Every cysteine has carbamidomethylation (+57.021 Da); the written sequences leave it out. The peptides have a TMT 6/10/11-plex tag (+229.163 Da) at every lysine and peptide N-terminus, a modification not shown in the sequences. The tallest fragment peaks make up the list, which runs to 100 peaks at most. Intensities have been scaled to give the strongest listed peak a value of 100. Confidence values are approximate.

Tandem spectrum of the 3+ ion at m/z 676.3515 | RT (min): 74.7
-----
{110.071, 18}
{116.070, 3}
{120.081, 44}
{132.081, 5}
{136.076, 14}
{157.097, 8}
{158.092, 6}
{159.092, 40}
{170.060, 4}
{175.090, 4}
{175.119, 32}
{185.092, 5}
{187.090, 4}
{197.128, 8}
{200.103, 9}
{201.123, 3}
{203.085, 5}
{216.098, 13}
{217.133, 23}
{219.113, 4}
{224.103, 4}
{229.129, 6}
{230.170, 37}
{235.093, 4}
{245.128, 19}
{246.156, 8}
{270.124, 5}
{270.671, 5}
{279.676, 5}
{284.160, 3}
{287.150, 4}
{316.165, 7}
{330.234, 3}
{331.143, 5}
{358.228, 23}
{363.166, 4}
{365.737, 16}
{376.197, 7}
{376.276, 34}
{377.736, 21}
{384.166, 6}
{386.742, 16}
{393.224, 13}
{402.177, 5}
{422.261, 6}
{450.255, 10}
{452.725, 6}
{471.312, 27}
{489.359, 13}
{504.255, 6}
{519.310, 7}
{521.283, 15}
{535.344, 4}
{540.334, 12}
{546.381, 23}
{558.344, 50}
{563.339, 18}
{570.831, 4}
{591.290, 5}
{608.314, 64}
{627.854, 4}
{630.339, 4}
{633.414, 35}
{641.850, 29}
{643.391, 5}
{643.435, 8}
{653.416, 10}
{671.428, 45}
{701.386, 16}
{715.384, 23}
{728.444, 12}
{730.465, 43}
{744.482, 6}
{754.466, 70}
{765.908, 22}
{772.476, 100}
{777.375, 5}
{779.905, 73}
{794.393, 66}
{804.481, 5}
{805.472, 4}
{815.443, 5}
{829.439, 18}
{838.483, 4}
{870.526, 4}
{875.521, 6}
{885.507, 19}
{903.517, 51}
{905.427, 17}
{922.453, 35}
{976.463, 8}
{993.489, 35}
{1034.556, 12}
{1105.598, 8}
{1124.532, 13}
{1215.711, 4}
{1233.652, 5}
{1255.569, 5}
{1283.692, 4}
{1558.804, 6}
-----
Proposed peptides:
* QLSLTMMAQWSQFAR (0.99)
Modified residues: only the fixed ones | Molecular formula: C87[13C]4H144N23[15N]O24S2 | Precursor error: -0.2 ppm | Share of listed intensity explained: 60% | Cleavages seen: 14 of 14 | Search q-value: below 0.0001
Peak identities:
| m/z | ion |
|---|---|
| 120.081 | immonium F |
| 158.092 | y1-NH3+ |
| 159.092 | immonium W |
| 175.090 | internal MA-CO |
| 175.119 | y1+ |
| 200.103 | internal AQ |
| 201.123 | internal LS |
| 203.085 | internal MA |
| 216.098 | internal SQ |
| 219.113 | internal FA |
| 229.129 | y2-NH3+ |
| 230.170 | whole tag |
| 246.156 | y2+ |
| 330.234 | a1+ |
| 331.143 | internal MAQ |
| 358.228 | b1+ |
| 363.166 | internal SQF |
| 376.197 | y3-NH3+ |
| 384.166 | internal QWS-H2O |
| 393.224 | y3+ |
| 402.177 | internal QWS |
| 452.725 | y7-H2O++ |
| 471.312 | b2+ |
| 504.255 | y4-NH3+ |
| 521.283 | y4+ |
| 540.334 | b3-H2O+ |
| 558.344 | b3+ |
| 591.290 | y5-NH3+ |
| 608.314 | y5+ |
| 643.435 | a4+ |
| 653.416 | b4-H2O+ |
| 671.428 | b4+ |
| 744.482 | a5+ |
| 754.466 | b5-H2O+ |
| 772.476 | b5+ |
| 794.393 | y6+ |
| 875.521 | a6+ |
| 885.507 | b6-H2O+ |
| 903.517 | b6+ |
| 905.427 | y7-NH3+ |
| 922.453 | y7+ |
| 976.463 | y8-NH3+ |
| 993.489 | y8+ |
| 1034.556 | b7+ |
| 1105.598 | b8+ |
| 1124.532 | y9+ |
| 1233.652 | b9+ |
| 1255.569 | y10+ |

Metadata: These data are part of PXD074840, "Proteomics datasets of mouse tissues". Derived from Mus musculus. Sample conditions: strain: C57BL/6N; sex: male and female mixed in TMT set. Digestion: trypsin. Mass spectrometer: Orbitrap Exploris 240. Fragmentation method: HCD.